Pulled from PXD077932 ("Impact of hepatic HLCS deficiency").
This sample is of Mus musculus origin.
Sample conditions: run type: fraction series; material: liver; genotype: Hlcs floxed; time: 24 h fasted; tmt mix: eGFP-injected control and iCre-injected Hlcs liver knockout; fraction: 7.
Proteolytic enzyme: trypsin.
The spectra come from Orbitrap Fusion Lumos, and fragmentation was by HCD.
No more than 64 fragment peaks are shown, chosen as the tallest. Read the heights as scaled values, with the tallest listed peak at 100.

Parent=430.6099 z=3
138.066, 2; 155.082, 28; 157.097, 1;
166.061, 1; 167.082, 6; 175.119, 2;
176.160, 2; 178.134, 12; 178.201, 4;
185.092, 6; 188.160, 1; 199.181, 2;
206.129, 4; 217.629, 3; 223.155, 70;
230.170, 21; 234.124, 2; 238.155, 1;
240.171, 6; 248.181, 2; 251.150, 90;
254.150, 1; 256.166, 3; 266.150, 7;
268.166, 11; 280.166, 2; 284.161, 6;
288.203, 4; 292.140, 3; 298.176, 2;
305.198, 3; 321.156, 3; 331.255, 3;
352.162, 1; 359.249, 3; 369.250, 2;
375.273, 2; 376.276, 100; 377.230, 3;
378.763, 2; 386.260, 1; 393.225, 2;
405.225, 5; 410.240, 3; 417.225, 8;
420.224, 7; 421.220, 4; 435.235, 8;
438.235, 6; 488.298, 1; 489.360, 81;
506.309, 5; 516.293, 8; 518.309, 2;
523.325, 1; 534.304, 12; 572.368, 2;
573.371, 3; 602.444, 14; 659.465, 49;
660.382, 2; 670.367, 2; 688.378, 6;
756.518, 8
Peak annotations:
| m/z | ion |
|---|---|
| 376.28 | y1 |
| 489.36 | y2 |
| 602.44 | y3 |
| 659.47 | y4 |
| 756.52 | y5 |
| 378.76 | y5^2+ |
| 251.15 | b2 |
| 435.24 | b4 |
| 534.30 | b5 |
| 688.38 | b7 |
| 359.25 | y1-NH3 |
| 417.23 | b4-H2O |
| 516.29 | b5-H2O |
| 670.37 | b7-H2O |
| 223.16 | a2 |
| 506.31 | a5 |
| 660.38 | a7 |
| 155.08 | internal PG |
| 157.10 | internal PS-CO |
| 167.08 | internal PS-H2O |
| 185.09 | internal PS |
| 254.15 | internal VPG |
| 266.15 | internal PSV-H2O |
| 268.17 | internal PGL |
| 280.17 | internal LPS-H2O |
| 284.16 | internal PSV |
| 298.18 | internal LPS |
| 438.24 | internal PSVPG |
| 230.17 | cleaved tag |
Assignment: HLPSVPGLLK[TMT6plex], 0.99
Monoisotopic mass: 1288.8070 Da; Error: +0.7 ppm; Measured neutral mass: 1288.808 Da; Stretches of unproven order: H1-L2, P3-S4